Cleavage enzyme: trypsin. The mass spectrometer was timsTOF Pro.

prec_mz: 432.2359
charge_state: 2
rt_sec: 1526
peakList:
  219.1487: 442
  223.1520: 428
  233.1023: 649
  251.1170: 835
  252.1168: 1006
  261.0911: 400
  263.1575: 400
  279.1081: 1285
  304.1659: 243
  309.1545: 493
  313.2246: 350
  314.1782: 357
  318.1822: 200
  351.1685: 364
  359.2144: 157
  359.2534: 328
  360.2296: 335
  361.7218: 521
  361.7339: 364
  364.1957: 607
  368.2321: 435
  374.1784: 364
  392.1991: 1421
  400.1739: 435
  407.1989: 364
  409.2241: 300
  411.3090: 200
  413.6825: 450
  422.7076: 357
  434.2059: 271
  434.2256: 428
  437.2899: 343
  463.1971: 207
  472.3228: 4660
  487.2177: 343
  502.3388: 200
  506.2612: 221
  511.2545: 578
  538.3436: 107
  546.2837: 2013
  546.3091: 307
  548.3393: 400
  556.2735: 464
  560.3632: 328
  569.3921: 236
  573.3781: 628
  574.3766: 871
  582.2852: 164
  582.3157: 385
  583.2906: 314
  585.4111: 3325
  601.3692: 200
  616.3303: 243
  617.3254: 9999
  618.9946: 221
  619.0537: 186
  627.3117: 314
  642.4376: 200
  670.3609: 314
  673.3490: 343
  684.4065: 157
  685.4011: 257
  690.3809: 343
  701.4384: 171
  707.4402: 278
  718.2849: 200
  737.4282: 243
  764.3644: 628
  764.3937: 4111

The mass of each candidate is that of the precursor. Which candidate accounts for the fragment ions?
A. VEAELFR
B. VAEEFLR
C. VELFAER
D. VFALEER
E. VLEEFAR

The answer is VFALEER, option D. A count of matched b and y ions gives 2 for A, 1 for B, 3 for C, 5 for D and 1 for E.

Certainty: 95%
Annotated peaks:
304.17  y2
546.28  y4
617.33  y5
764.39  y6
318.18  b3
219.15  a2